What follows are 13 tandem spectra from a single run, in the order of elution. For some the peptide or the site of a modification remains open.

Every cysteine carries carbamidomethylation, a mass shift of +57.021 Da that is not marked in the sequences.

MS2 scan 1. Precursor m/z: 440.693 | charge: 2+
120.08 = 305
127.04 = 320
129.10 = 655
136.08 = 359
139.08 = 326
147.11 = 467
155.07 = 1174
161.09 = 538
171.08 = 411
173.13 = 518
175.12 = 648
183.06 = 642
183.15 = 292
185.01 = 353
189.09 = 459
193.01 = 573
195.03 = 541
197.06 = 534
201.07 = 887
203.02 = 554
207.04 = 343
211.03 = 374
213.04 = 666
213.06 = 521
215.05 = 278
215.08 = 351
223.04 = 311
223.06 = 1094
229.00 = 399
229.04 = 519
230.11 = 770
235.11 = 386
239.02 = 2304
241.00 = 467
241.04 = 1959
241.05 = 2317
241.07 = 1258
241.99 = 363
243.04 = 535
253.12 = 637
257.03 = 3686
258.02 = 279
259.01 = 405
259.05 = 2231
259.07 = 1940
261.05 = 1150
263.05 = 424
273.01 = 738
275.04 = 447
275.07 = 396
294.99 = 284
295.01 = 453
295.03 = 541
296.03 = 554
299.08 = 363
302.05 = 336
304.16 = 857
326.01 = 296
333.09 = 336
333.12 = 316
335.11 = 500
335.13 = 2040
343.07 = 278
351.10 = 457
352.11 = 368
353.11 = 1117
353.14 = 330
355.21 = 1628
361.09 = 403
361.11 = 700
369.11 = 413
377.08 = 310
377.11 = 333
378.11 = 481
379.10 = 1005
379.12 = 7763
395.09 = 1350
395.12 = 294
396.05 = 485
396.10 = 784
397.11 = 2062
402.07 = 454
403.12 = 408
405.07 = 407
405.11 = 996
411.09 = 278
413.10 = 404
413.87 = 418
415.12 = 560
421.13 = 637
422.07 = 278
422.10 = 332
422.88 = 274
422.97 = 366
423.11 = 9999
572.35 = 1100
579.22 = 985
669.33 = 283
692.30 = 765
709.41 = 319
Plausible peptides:
1. TSICDER: 40%
2. something else: 60%
Annotation: [(579.22, "y4"), (304.16, "y2"), (692.30, "y5"), (175.12, "y1"), (161.09, "a2"), (189.09, "b2"), (171.08, "b2-H2O")]

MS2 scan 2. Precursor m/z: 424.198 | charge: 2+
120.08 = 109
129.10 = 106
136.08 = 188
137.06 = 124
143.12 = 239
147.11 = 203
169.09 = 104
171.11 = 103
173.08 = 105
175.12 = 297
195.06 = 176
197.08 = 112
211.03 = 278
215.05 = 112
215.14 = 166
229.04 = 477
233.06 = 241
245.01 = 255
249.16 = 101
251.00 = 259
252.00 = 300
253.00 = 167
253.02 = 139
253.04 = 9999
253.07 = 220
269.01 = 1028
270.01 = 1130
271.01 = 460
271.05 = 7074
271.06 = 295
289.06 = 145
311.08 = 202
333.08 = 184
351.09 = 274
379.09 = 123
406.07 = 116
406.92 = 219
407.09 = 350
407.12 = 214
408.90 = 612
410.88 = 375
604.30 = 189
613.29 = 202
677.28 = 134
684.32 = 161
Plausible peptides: no peptide assigned

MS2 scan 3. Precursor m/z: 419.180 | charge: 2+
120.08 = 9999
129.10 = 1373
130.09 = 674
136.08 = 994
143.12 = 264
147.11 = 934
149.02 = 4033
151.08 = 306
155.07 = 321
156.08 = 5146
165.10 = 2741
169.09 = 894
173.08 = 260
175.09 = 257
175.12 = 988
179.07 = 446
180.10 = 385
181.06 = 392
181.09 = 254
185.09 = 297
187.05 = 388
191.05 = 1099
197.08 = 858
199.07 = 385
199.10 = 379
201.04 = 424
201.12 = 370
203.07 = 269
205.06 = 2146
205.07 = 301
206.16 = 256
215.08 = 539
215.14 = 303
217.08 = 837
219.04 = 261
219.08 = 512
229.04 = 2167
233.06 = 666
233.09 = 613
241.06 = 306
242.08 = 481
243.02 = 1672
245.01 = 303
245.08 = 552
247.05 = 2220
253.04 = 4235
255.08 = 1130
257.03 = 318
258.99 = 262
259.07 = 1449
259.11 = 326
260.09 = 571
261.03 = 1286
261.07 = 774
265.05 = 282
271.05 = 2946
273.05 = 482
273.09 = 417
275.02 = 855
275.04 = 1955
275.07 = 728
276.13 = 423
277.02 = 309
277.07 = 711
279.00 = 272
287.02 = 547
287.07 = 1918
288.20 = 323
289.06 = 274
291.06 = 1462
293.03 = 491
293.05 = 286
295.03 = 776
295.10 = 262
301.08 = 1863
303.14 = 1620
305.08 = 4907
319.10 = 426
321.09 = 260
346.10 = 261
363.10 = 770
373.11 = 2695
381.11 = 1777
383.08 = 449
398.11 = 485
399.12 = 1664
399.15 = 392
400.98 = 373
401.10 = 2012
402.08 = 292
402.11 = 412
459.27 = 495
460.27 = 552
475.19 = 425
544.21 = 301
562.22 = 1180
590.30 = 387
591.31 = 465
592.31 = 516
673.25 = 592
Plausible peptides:
1. FQSGDFH: 50%
2. something else: 50%
Annotation: [(120.08, "immonium F"), (156.08, "y1"), (303.14, "y2"), (562.22, "y5"), (673.25, "y6-NH3"), (475.19, "y4"), (276.13, "b2"), (259.11, "b2-NH3"), (544.21, "y5-H2O")]

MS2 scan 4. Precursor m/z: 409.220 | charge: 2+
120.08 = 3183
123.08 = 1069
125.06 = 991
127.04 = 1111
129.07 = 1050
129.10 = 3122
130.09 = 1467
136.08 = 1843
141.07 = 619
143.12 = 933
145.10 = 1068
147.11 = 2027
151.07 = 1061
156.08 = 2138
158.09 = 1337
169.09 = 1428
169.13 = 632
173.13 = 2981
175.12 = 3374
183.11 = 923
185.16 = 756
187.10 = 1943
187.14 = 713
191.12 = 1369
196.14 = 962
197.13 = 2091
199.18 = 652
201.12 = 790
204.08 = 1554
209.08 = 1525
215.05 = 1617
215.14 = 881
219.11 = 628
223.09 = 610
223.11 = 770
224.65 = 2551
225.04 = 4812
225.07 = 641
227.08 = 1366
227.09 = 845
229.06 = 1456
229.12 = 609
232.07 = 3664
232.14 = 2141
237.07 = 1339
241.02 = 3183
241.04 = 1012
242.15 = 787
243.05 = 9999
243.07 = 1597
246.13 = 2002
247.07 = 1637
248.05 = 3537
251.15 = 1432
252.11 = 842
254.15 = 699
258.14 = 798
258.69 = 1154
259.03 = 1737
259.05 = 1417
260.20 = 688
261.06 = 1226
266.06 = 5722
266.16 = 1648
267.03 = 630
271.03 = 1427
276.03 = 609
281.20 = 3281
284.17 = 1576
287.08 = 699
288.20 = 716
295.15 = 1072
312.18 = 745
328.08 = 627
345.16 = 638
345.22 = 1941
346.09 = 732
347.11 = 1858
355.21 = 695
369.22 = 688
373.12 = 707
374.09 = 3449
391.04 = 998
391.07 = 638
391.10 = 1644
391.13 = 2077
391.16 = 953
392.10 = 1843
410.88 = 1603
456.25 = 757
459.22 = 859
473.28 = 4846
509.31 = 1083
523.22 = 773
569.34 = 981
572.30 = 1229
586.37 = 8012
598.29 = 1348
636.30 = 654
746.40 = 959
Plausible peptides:
1. ACLQLGR: 99%
Calculated mass: 816.4276 Da
Annotation: [(586.37, "y5"), (473.28, "y4"), (232.07, "b2"), (175.12, "y1"), (232.14, "y2"), (345.22, "y3"), (204.08, "a2"), (158.09, "y1-NH3"), (569.34, "y5-NH3"), (746.40, "y6"), (456.25, "y4-NH3"), (345.16, "b3")]

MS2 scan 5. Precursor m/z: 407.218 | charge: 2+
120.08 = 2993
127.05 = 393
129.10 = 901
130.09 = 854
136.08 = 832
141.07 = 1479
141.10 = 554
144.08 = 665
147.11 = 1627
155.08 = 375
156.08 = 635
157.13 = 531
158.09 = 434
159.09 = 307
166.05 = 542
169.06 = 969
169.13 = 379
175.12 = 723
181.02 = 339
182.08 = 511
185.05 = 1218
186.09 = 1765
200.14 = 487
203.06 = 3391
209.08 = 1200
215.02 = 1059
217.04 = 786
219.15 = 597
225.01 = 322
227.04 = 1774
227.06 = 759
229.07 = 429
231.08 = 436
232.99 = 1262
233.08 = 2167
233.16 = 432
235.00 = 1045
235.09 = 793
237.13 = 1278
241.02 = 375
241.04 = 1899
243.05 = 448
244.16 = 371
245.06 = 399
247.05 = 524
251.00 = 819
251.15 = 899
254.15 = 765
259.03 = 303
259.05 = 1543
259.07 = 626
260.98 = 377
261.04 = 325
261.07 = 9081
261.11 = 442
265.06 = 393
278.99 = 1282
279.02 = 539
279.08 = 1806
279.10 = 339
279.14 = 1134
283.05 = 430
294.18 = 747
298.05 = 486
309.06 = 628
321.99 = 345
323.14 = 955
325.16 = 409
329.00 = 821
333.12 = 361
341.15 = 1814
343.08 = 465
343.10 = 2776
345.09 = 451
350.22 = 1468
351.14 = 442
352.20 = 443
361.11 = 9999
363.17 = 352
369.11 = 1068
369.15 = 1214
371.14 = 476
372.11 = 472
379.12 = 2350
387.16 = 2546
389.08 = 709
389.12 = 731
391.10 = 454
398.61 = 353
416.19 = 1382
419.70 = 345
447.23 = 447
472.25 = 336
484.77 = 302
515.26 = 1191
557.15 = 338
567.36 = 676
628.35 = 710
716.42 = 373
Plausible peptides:
1. ANIVHLM[Oxidation]: 80%
2. something else: 20%
Annotation: [(186.09, "b2"), (416.19, "y3"), (515.26, "y4"), (279.14, "y2"), (169.06, "b2-NH3"), (628.35, "y5"), (166.05, "y1"), (352.20, "y3-CH4SO"), (158.09, "a2")]

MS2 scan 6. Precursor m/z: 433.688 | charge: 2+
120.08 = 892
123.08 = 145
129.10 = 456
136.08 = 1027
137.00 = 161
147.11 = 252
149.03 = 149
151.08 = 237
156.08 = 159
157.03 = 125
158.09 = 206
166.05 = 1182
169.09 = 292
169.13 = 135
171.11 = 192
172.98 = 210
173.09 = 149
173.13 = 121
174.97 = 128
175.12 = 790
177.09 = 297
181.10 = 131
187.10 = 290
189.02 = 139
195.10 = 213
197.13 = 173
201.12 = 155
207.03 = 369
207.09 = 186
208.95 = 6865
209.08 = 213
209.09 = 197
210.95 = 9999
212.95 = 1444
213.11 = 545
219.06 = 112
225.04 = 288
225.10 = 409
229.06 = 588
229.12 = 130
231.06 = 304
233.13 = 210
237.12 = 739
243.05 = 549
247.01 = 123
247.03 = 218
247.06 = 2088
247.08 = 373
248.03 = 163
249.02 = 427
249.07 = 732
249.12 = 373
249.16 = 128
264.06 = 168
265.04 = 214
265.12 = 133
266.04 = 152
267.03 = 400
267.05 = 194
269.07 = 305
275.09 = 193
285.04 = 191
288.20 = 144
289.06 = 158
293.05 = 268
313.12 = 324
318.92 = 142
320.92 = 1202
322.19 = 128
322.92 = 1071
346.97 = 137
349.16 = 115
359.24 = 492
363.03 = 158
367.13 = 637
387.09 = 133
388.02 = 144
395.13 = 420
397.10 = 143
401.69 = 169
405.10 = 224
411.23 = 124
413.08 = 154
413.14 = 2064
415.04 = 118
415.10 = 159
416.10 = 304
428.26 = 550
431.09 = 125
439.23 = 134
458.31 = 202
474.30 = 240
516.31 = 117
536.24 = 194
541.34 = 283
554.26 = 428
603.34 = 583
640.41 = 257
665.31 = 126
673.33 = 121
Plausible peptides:
1. HSTLDFM[Oxidation]: 45%
2. something else: 55%
Annotation: [(166.05, "y1"), (120.08, "immonium F"), (554.26, "b5"), (225.10, "b2"), (249.12, "y2-CH4SO"), (313.12, "y2"), (536.24, "b5-H2O"), (207.09, "b2-H2O"), (401.69, "p-CH4SO^2"), (439.23, "b4"), (665.31, "y6-CH4SO"), (411.23, "a4")]

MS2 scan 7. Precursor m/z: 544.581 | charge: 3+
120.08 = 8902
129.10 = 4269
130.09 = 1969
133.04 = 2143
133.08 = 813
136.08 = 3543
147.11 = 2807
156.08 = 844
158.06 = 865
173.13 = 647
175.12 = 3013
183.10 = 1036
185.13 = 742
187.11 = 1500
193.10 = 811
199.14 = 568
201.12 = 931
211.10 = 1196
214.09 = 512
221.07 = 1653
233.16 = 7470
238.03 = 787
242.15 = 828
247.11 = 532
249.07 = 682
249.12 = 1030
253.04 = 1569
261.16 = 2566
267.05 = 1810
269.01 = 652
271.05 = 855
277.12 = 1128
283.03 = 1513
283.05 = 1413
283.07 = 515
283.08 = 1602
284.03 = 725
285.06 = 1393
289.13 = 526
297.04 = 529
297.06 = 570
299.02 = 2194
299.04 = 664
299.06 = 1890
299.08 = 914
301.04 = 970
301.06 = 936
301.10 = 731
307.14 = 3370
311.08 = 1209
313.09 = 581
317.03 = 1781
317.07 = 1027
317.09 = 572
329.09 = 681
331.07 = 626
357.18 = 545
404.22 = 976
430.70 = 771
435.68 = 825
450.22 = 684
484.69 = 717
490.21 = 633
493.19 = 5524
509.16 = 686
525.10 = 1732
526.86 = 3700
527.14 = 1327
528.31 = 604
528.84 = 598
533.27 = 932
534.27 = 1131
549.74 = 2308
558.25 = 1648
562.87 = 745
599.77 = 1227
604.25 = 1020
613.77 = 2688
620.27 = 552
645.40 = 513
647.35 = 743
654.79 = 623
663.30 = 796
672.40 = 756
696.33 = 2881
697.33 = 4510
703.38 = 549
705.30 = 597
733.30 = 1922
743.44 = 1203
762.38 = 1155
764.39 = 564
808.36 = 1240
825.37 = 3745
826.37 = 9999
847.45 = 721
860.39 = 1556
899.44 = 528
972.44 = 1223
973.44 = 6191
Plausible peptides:
1. M[Oxidation]FVNNE[Dehydrated]HDLQVCK: 70%
2. something else: 30%
Annotation: [(120.08, "immonium F"), (493.19, "b8^2"), (129.10, "y1-H2O"), (307.14, "y2"), (147.11, "y1"), (613.77, "b10^2"), (549.74, "b9^2"), (133.04, "immonium C(cam)"), (130.09, "y1-NH3"), (733.30, "b6"), (762.38, "y6"), (534.27, "y4"), (604.25, "b5-H2O"), (435.68, "b7^2"), (663.30, "b11^2"), (647.35, "y5"), (450.22, "y7^2"), (490.21, "b4-H2O"), (654.79, "b11-NH3^2"), (705.30, "a6"), (357.18, "internal DLQ"), (899.44, "y7"), (289.13, "y2-H2O")]

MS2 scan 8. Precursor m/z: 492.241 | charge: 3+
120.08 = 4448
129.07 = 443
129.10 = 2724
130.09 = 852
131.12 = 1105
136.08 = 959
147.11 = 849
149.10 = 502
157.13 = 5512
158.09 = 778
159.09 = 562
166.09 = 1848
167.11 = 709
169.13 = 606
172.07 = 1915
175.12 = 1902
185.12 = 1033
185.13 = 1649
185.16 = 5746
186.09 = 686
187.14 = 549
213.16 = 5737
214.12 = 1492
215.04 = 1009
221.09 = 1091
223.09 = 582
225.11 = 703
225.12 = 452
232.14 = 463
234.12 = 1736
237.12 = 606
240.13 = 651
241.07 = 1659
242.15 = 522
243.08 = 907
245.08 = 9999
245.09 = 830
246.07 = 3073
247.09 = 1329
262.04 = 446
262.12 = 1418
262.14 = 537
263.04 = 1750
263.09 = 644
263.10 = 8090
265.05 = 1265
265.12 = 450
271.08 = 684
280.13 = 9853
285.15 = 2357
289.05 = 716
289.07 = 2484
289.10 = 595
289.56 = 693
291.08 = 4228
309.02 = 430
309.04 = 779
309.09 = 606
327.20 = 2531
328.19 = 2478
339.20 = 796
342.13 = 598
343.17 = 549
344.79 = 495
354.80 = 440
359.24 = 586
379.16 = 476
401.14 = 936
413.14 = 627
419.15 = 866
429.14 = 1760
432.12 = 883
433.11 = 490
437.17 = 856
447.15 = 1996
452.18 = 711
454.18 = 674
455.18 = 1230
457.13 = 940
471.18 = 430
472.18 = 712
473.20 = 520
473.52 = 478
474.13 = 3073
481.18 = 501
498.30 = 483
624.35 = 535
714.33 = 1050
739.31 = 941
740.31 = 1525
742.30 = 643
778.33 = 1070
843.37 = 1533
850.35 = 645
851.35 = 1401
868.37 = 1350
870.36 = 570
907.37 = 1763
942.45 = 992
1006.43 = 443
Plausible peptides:
1. ALGNLVEGM[Oxidation]DFHR: 60%
2. something else: 40%
Annotation: [(157.13, "a2"), (120.08, "immonium F"), (175.12, "y1"), (907.37, "y7"), (185.13, "b2"), (843.37, "y7-CH4SO"), (778.33, "y6"), (714.33, "y6-CH4SO"), (158.09, "y1-NH3"), (242.15, "b3"), (1006.43, "y8")]

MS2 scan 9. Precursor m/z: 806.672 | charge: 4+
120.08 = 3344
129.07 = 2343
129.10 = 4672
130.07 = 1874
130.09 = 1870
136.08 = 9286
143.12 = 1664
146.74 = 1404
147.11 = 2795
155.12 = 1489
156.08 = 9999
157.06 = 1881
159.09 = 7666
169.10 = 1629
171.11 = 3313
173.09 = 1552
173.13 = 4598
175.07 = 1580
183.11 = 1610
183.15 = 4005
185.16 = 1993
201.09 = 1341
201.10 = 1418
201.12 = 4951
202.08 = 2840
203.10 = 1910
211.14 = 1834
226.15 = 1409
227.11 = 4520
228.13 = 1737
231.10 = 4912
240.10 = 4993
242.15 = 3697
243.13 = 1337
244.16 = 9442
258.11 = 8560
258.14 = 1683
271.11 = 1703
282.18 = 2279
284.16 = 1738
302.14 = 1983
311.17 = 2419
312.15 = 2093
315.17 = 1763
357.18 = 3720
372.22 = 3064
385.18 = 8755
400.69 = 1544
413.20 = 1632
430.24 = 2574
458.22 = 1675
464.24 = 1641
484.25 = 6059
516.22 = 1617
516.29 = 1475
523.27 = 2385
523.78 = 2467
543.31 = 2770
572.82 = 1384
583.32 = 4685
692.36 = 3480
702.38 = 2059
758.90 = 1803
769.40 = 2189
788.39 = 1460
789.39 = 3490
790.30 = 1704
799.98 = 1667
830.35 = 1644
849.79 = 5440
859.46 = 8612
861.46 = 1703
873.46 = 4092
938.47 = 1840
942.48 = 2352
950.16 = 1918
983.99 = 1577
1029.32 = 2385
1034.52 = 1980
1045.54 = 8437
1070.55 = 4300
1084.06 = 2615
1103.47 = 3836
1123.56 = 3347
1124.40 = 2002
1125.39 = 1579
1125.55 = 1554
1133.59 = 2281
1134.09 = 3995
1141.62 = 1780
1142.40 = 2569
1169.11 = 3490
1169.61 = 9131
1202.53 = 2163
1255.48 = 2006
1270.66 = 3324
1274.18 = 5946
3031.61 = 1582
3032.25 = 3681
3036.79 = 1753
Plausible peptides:
1. SSTVTEAPIAVVTSRTSEVYVWGGGKSTPQK selected as M+1: 90%
Calculated mass: 3221.6568 Da
Annotation: [(136.08, "immonium Y"), (1169.61, "y22^2 13C"), (859.46, "y9"), (258.11, "b3-H2O"), (1045.54, "y10"), (159.09, "immonium W"), (1274.18, "y24^2"), (849.79, "y24^3"), (129.10, "y1-H2O"), (873.46, "y25^3"), (1134.09, "y21^2 13C"), (357.18, "b4-H2O"), (1169.11, "y22^2"), (372.22, "y3"), (147.11, "y1"), (1084.06, "y20^2"), (430.24, "y9^2"), (523.78, "y10^2 13C"), (523.27, "y10^2"), (1133.59, "y21^2"), (282.18, "internal API"), (302.14, "internal TEA"), (1034.52, "y19^2"), (950.16, "y27^3"), (157.06, "b2-H2O"), (130.09, "y1-NH3"), (228.13, "y4-H2O^2"), (258.14, "y2-NH3"), (458.22, "b5-H2O"), (175.07, "b2"), (983.99, "y18^2")]

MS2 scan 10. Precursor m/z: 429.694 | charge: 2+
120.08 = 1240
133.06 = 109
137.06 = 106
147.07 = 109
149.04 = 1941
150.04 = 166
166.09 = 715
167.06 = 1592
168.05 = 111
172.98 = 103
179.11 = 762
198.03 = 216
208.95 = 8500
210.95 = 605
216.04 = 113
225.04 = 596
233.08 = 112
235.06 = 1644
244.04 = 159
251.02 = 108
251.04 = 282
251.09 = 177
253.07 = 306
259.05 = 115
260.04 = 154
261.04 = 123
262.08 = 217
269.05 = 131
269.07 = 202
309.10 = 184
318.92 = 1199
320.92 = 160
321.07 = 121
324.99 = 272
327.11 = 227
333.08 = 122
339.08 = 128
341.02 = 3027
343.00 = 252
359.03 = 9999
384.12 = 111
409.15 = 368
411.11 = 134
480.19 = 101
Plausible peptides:
1. M[Oxidation]NFANVF: 55%
2. something else: 45%
Annotation: [(120.08, "immonium F"), (166.09, "y1"), (409.15, "b3"), (262.08, "b2"), (480.19, "b4")]

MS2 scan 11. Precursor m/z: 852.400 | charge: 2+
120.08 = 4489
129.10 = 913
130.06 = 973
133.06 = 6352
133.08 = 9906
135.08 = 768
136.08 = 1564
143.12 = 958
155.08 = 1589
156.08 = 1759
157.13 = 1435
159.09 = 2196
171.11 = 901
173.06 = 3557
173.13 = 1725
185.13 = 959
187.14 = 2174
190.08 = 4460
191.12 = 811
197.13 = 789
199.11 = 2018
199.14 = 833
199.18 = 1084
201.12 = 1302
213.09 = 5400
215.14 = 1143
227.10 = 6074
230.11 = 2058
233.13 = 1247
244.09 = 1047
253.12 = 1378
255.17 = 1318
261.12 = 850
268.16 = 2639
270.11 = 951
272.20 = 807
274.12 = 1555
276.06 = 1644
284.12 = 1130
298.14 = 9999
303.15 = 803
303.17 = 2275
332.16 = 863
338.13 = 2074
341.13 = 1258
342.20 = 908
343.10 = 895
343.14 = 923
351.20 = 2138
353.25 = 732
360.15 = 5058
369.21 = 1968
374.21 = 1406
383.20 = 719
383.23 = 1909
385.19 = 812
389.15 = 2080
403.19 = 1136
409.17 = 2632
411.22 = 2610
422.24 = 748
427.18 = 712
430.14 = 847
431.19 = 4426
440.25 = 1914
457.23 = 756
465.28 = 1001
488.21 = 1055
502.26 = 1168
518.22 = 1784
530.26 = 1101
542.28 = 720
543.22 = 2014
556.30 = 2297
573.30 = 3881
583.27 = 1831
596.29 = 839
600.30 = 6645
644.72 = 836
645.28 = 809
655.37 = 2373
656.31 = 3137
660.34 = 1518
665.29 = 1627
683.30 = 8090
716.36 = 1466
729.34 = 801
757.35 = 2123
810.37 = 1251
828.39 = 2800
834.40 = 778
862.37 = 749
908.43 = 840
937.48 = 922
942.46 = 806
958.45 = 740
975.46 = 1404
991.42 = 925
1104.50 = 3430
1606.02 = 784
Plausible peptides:
1. ICDPGLTAFEPEALGN: 99%
Calculated mass: 1702.7872 Da
Annotation: [(298.14, "internal PEA"), (600.30, "y6"), (133.06, "y1"), (120.08, "immonium F"), (190.08, "y2"), (173.06, "y2-NH3"), (1104.50, "b10"), (656.31, "b6"), (828.39, "b8"), (268.16, "internal PGL"), (411.22, "internal PEAL"), (303.17, "y3"), (757.35, "b7"), (389.15, "b3"), (543.22, "b5"), (369.21, "internal PGLT"), (440.25, "internal PGLTA"), (583.27, "y6-NH3"), (274.12, "b2"), (374.21, "y4"), (975.46, "b9"), (810.37, "b8-H2O"), (270.11, "internal DPG"), (430.14, "internal CDPG"), (729.34, "y7"), (427.18, "internal EPEA")]

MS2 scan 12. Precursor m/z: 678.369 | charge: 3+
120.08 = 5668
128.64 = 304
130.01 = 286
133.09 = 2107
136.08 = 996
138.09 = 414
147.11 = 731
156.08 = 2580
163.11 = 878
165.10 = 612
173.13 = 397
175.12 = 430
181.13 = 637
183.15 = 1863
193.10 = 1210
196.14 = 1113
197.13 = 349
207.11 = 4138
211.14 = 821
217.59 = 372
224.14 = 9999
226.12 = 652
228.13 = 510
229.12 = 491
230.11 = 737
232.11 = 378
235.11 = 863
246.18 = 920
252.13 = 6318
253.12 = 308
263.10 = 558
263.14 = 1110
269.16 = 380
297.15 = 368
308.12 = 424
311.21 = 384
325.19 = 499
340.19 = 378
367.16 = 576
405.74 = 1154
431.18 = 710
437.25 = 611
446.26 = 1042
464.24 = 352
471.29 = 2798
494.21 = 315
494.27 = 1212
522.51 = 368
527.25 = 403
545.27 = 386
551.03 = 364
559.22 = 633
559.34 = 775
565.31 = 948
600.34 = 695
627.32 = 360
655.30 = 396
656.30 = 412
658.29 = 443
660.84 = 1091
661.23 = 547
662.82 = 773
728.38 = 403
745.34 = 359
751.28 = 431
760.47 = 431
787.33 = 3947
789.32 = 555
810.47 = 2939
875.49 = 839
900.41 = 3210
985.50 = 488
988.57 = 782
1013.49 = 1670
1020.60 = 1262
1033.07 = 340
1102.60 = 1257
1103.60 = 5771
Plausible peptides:
1. M[Oxidation]NLSD[Dehydrated]VELIPLPLEPQVK: 45%
2. M[Oxidation]NLS[Dehydrated]DVELIPLPLEPQVK: 35%
3. M[Oxidation]NLSDVE[Dehydrated]LIPLPLEPQVK: 5%
4. something else: 15%
Localization is not certain.
Annotation (best match): [(787.33, "b7"), (900.41, "b8"), (810.47, "y7"), (471.29, "y4"), (1013.49, "b9"), (1020.60, "y9"), (405.74, "y7^2"), (246.18, "y2"), (147.11, "y1"), (600.34, "y5"), (559.22, "b5"), (325.19, "internal PQV"), (985.50, "a9"), (658.29, "b6"), (340.19, "internal PLE")]

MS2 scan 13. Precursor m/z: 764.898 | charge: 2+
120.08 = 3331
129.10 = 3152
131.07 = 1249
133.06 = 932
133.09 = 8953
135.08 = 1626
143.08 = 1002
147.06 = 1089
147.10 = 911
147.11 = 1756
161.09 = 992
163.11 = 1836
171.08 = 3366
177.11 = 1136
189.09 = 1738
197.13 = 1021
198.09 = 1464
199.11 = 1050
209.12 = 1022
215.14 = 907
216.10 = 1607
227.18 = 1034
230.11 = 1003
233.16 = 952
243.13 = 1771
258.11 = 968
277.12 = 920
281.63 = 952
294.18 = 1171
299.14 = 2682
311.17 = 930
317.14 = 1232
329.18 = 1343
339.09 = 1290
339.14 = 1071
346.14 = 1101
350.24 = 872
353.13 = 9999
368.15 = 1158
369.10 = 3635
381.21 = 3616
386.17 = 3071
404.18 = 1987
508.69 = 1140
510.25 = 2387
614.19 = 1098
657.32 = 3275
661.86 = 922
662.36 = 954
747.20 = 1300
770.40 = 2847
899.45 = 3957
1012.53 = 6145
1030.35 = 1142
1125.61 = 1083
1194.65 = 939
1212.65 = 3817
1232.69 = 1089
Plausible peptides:
1. STQSLIELFESFK: 99%
Calculated mass: 1527.7821 Da
Annotation: [(1012.53, "y8"), (899.45, "y7"), (1212.65, "y10"), (381.21, "y3"), (171.08, "b2-H2O"), (120.08, "immonium F"), (657.32, "y5"), (129.10, "y1-H2O"), (386.17, "b4-H2O"), (770.40, "y6"), (299.14, "b3-H2O"), (510.25, "y4"), (404.18, "b4"), (243.13, "internal IE"), (147.11, "y1"), (189.09, "b2"), (216.10, "internal QS"), (198.09, "internal QS-H2O"), (329.18, "internal QSL"), (317.14, "b3"), (294.18, "y2"), (1125.61, "y9"), (227.18, "internal LI"), (230.11, "internal TQ"), (161.09, "a2"), (662.36, "y11-H2O^2 13C"), (1194.65, "y10-H2O"), (311.17, "internal QSL-H2O"), (661.86, "y11-H2O^2"), (277.12, "internal FE"), (215.14, "internal IE-CO")]

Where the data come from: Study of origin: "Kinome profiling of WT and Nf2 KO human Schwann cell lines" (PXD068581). The sample was taken from Homo sapiens. Cell lysates (1 mg protein) enriched on multiplexed kinase inhibitor beads (MIB), eluted, reduced, alkylated, trypsin digested, desalted; nanoLC C18 120-min gradient, Orbitrap data-dependent HCD MS/MS. Experimental condition: strain: hTERT ipn02.3 2lambda Schwann cell line; material: cultured Schwann cells; genotype: NF2 knockout; clone: NF2 knockout clone 3; medium: DMEM with 10% fetal bovine serum; extract: multiplexed kinase inhibitor bead (MIB) enrichment. Proteolysis: trypsin. Measured on Q Exactive HF (HCD).